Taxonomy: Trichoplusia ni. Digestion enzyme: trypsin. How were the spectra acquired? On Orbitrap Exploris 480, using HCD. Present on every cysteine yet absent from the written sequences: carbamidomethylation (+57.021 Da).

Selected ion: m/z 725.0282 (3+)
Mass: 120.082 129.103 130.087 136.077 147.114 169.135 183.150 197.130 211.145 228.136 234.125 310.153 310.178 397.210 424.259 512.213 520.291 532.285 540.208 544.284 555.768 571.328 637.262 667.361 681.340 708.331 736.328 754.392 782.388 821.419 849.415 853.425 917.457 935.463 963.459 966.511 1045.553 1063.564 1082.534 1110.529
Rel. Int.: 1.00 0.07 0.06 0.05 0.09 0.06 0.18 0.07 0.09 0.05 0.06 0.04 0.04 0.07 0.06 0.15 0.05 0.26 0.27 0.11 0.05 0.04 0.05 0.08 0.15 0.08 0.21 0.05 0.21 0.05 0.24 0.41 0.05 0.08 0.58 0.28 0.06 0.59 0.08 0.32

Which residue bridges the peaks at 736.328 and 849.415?
Measured gap 113.087 versus residue mass 113.084: a match to leucine or isoleucine (L/I).

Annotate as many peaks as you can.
{"y1 +K": 147.114, "y2 +Y": 310.178, "y3 +S": 397.210, "y4 +F": 544.284, "y5 +H": 681.340, "y6 +T": 782.388, "y7 +A": 853.425, "y8 +L": 966.511, "y9 +P": 1063.564, "y9^2+": 532.285, "b5": 540.208, "b6 +P": 637.262, "b7 +V": 736.328, "b8 +I": 849.415, "b9 +N": 963.459, "b10 +F": 1110.529, "b10^2+": 555.768, "y1-H2O": 129.103, "y1-NH3": 130.087, "y9-H2O": 1045.553, "a5": 512.213, "a7": 708.331, "a8": 821.419, "a9": 935.463, "a10": 1082.534, "internal-PV-CO": 169.135, "internal-PL-CO": 183.150, "internal-PV": 197.130, "internal-PL": 211.145, "internal-IN": 228.136, "internal-ATH": 310.153, "internal-PVIN": 424.259, "internal-PLATH": 520.291, "internal-PVINF": 571.328, "internal-PLATHF": 667.361, "immonium F": 120.082, "immonium Y": 136.077}

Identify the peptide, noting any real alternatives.
GSEEHPVINFPLATHFSYK
ID confidence: 99%

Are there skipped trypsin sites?
There are none.

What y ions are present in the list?
y1, y2, y3, y4, y5, y6, y7, y8 and y9.

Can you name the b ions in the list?
b5, b6, b7, b8, b9 and b10.

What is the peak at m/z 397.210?
The m/z 397.210 peak is y3, meaning the last 3 residues (SYK), charge 1+.